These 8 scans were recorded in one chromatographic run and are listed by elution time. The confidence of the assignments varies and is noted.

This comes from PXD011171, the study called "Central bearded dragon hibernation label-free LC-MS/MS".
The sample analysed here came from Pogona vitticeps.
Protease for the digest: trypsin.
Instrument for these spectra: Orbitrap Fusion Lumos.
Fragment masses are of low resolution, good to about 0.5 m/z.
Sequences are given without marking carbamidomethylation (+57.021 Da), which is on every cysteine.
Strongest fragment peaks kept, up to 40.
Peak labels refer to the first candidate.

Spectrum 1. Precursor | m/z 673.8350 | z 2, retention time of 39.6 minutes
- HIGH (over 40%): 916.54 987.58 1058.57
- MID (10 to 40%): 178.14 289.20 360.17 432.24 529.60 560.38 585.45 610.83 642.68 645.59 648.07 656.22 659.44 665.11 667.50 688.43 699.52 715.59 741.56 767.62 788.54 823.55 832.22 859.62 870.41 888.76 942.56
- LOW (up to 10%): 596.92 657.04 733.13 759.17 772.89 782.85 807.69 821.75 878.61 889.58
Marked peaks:
| m/z | ion |
|---|---|
| 289.20 | b2 |
| 360.17 | b3 |
| 432.24 | y3 |
| 560.38 | y4 |
| 659.44 | y5 |
| 665.11 | p-H2O^2 |
| 688.43 | b7 |
| 788.54 | y6 |
| 859.62 | y7 |
| 916.54 | y8 |
| 987.58 | y9 |
| 1058.57 | y10 |
Proposed peptide: CQAAGAEVKAWR
Match confidence: 99%
Runners-up: none
Observed mass: 1345.655 Da

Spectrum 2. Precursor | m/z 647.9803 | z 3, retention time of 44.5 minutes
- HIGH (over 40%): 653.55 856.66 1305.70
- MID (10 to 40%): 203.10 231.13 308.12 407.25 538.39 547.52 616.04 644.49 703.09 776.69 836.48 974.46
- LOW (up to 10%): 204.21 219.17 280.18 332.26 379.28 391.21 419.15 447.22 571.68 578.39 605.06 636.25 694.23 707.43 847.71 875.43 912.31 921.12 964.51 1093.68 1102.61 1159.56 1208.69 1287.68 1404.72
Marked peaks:
| m/z | ion |
|---|---|
| 203.10 | a2 |
| 231.13 | b2 |
| 332.26 | y3 |
| 391.21 | b3 |
| 538.39 | b4 or y9-H2O^2 |
| 547.52 | y9^2 |
| 571.68 | y14^3 |
| 578.39 | y5 |
| 605.06 | y10^2 |
| 644.49 | y11-H2O^2 |
| 653.55 | y11^2 |
| 703.09 | y12^2 |
| 707.43 | y6 |
| 776.69 | y13^2 |
| 836.48 | y7 |
| 847.71 | y14-H2O^2 |
| 856.66 | y14^2 |
| 921.12 | y15^2 |
| 964.51 | y8 |
| 1093.68 | y9 |
| 1208.69 | y10 |
| 1287.68 | y11-H2O |
| 1305.70 | y11 |
| 1404.72 | y12 |
Proposed peptide: TECFVPDEKEEFVKGK
Match confidence: 99%
Runners-up: none
Observed mass: 1940.919 Da

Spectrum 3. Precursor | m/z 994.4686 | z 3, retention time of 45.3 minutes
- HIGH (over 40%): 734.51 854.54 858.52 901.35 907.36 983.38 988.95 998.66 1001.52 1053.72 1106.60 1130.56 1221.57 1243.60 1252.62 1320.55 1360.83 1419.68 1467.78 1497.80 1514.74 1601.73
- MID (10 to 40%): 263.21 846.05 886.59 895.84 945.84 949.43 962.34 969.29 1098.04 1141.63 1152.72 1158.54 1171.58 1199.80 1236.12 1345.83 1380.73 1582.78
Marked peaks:
| m/z | ion |
|---|---|
| 263.21 | y2 |
| 734.51 | b14^2 |
| 854.54 | b25^3 |
| 858.52 | y8 |
| 886.59 | b9 |
| 907.36 | b27^3 |
| 998.66 | b20^2 |
| 1001.52 | b10 |
| 1053.72 | b21-H2O^2 |
| 1130.56 | b11 |
| 1158.54 | y11 |
| 1243.60 | b12 |
| 1320.55 | y25^2 |
| 1380.73 | b13 |
| 1467.78 | b14 |
| 1514.74 | y15 |
| 1601.73 | y16 |
Proposed peptide: VVGSRDNGTDELHSPSATGDKPPQDSAPF
Match confidence: 90%
Runners-up: none
Observed mass: 2980.384 Da

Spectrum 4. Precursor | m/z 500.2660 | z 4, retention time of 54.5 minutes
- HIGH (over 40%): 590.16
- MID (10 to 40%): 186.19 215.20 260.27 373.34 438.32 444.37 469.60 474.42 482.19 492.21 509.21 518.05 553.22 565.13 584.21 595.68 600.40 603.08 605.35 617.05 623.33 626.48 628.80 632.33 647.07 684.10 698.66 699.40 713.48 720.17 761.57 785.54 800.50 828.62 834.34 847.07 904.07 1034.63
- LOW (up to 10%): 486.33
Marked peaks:
| m/z | ion |
|---|---|
| 186.19 | a2 |
| 260.27 | y2 |
| 373.34 | y3 |
| 444.37 | y4 |
| 469.60 | y9^2 |
| 518.05 | y10^2 |
| 553.22 | y15^3 |
| 628.80 | b11^2 or y17^3 |
| 720.17 | y13^2 |
| 785.54 | y14^2 |
| 800.50 | y8 |
| 828.62 | y15^2 |
| 1034.63 | y10 |
Proposed peptide: NVQSMFKEPHGADIALLK
Match confidence: 99%
Runners-up: none
Observed mass: 1997.035 Da

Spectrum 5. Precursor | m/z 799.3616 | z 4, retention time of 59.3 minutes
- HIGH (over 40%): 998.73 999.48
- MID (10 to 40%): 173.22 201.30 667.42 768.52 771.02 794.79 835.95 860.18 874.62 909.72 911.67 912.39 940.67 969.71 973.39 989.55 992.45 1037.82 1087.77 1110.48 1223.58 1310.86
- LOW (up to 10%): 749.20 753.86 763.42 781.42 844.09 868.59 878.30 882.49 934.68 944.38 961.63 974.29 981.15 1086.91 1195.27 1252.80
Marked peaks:
| m/z | ion |
|---|---|
| 667.42 | y5 |
| 768.52 | y6 |
| 771.02 | y13^2 |
| 878.30 | y15^2 |
| 882.49 | y7 |
| 944.38 | b9-NH3 |
| 961.63 | b9 or y25^3 |
| 1110.48 | y9 |
| 1223.58 | y10 |
Proposed peptide: IKASEGM[+15.9949]NNGCDFDVFAVINNNTPEEHR
Match confidence: 90%
Runners-up: none
Observed mass: 3193.417 Da

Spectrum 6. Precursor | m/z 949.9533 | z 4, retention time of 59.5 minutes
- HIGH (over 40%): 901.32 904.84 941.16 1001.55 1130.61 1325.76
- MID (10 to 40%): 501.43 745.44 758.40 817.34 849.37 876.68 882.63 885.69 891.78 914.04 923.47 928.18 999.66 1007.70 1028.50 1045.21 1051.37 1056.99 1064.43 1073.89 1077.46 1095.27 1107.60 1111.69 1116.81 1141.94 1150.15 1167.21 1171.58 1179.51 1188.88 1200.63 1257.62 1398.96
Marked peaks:
| m/z | ion |
|---|---|
| 501.43 | y10^2 |
| 745.44 | b7 |
| 817.34 | y8 |
| 901.32 | b17^2 |
| 1001.55 | y10 |
| 1028.50 | b9 |
| 1130.61 | y11-H2O |
| 1200.63 | b11 |
| 1257.62 | b12 |
| 1398.96 | b26^2 |
Proposed peptide: GFVVRDAPWTAGNTEKAPDMSSSEDFPSFGAQVAPK
Match confidence: 60%
Runners-up: none
Observed mass: 3795.784 Da

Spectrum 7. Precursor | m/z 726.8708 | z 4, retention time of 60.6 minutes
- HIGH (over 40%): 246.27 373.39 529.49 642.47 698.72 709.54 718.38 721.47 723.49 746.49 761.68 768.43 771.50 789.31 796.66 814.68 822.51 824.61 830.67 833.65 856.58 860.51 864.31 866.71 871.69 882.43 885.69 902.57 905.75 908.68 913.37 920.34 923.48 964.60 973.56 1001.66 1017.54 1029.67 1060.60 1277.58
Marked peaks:
| m/z | ion |
|---|---|
| 246.27 | a2 |
| 746.49 | y6 |
| 860.51 | y7 |
| 866.71 | b14^2 |
| 920.34 | b23^3 |
| 973.56 | b16^2 |
| 1029.67 | b8 |
| 1060.60 | y9 |
Proposed peptide: CIELDERLKAMDQEITVNPQFVQK
Match confidence: 90%
Runners-up: none
Observed mass: 2903.454 Da

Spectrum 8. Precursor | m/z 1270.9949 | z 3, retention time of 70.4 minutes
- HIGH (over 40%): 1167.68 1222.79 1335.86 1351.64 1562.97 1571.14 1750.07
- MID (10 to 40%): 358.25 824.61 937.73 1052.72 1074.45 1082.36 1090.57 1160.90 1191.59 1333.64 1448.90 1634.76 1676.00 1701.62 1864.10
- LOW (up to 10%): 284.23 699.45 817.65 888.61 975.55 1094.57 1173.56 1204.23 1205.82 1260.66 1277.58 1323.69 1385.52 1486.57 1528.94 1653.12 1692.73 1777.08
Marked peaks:
| m/z | ion |
|---|---|
| 824.61 | y7 |
| 937.73 | y8 |
| 1052.72 | y9 |
| 1074.45 | y20^2 |
| 1205.82 | y11-NH3 |
| 1222.79 | y11 |
| 1260.66 | a13 |
| 1323.69 | b26^2 |
| 1335.86 | y12 |
| 1448.90 | y13 |
| 1486.57 | y28^2 |
| 1562.97 | y14 |
| 1571.14 | y30^2 |
| 1676.00 | y15 |
| 1777.08 | y16 |
| 1864.10 | y17 |
Proposed peptide: LSIPPYPAGFSASDTCPGESTINILGLDLPERPVVK
Match confidence: 90%
Runners-up: none
Observed mass: 3809.963 Da